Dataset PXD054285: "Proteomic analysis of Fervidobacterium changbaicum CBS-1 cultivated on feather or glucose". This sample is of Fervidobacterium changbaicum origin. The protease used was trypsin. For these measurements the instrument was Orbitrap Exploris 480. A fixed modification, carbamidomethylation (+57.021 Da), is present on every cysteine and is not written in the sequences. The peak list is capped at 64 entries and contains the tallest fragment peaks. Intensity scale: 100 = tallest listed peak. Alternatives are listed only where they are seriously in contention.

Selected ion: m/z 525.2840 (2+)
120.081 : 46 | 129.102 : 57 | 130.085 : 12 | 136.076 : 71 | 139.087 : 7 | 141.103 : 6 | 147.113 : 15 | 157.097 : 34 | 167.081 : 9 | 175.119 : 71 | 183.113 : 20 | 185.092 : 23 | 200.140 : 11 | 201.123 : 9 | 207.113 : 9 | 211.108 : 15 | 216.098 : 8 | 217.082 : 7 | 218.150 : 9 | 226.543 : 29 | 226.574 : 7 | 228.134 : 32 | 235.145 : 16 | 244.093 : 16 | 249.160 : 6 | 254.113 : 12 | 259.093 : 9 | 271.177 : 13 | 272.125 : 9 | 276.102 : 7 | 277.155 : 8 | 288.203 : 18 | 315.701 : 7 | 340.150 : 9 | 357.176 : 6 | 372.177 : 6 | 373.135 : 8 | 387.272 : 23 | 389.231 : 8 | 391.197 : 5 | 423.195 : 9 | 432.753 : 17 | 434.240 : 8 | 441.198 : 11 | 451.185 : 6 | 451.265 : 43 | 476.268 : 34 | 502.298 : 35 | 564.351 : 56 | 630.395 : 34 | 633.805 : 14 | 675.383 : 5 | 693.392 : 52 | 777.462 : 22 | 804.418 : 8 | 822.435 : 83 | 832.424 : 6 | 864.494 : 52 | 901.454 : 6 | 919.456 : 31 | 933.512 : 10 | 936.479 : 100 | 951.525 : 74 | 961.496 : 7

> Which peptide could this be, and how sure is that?
INEEIYLR
Probability correct: 99%

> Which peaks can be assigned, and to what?
136.076 Y immonium | 175.119 y1+ | 200.140 a2+ | 211.108 b2-NH3+ | 216.098 int NE-CO | 228.134 b2+ | 244.093 int NE | 249.160 int IY-CO | 259.093 int EE | 271.177 y2-NH3+ | 277.155 int IY | 288.203 y2+ | 340.150 b3-NH3+ | 357.176 b3+ | 372.177 int EEI | 373.135 int NEE | 434.240 y3-NH3+ | 451.265 y3+ | 564.351 y4+ | 675.383 y5-H2O+ | 693.392 y5+ | 804.418 y6-H2O+ | 822.435 y6+ | 919.456 y7-NH3+ | 936.479 y7+

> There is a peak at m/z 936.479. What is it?
m/z 936.479, ion y7+, the last 7 residues (NEEIYLR), charge 1+.

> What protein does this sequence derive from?
ABC transporter permease (CBS1_04830, A0ABX5QRX3), residues 526 to 533.